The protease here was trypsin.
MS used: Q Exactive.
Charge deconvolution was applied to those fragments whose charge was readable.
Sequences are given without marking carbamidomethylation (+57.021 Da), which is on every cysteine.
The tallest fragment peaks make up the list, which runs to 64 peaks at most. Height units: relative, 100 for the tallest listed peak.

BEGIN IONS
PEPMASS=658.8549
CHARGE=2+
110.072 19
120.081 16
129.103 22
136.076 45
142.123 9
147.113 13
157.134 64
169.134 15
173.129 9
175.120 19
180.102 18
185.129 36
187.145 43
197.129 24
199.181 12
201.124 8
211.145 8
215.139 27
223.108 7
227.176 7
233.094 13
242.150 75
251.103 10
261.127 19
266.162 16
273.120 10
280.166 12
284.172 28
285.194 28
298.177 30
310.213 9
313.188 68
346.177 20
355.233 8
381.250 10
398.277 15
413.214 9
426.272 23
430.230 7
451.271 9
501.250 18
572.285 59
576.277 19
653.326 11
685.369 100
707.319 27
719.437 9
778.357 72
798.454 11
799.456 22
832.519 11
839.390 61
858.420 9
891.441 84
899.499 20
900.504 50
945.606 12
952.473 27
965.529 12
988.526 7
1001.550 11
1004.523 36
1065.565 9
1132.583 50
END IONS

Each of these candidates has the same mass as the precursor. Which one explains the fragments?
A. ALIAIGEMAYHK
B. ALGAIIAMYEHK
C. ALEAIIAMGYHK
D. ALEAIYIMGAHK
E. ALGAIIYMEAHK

B - ALGAIIAMYEHK. Matched b and y ions per candidate: 5 for A, 13 for B, 4 for C, 4 for D and 10 for E.

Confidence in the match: 99%
Ions assigned: Imm-H 110.07, y1-H2O+ 129.10, Imm-Y 136.08, y1+ 147.11, a2+ 157.13, b2+ 185.13, II-CO internal 199.18, II internal 227.18, b3+ 242.15, y2-H2O+ 266.16, y2+ 284.17, a4+ 285.19, b4+ 313.19, LGAI internal 355.23, a5+ 398.28, y3+ 413.21, b5+ 426.27, y4+ 576.28, y5+ 707.32, y6+ 778.36, y7+ 891.44, y8+ 1004.52, y10+ 1132.58